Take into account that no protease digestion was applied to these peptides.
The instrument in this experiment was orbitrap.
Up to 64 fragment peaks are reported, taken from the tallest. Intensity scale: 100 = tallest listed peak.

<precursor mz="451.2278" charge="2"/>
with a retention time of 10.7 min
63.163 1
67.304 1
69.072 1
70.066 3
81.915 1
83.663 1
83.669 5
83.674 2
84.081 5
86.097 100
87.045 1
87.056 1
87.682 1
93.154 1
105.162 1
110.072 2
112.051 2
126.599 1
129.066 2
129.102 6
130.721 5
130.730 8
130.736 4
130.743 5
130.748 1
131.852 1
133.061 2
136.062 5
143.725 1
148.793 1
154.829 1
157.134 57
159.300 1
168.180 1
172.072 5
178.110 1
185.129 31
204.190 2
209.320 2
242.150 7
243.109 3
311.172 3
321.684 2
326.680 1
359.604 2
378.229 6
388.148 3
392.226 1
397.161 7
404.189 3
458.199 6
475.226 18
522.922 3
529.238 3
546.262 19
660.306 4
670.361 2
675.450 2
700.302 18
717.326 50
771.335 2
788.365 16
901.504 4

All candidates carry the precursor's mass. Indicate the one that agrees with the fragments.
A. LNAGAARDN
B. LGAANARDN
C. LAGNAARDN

C, LAGNAARDN. Matching the b and y ions to the spectrum gives 5 for A, 6 for B and 9 for C.

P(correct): 0.99
Annotation: Imm-L/I at 86.10, Imm-N at 87.06, internal AG at 129.07, y1 at 133.06, a2 at 157.13, internal GN at 172.07, b2 at 185.13, b3 at 242.15, internal AGN at 243.11, y3 at 404.19, y4-NH3 at 458.20, y4 at 475.23, y5-NH3 at 529.24, y5 at 546.26, y6 at 660.31, y7-NH3 at 700.30, y7 at 717.33, y8-NH3 at 771.34, y8 at 788.37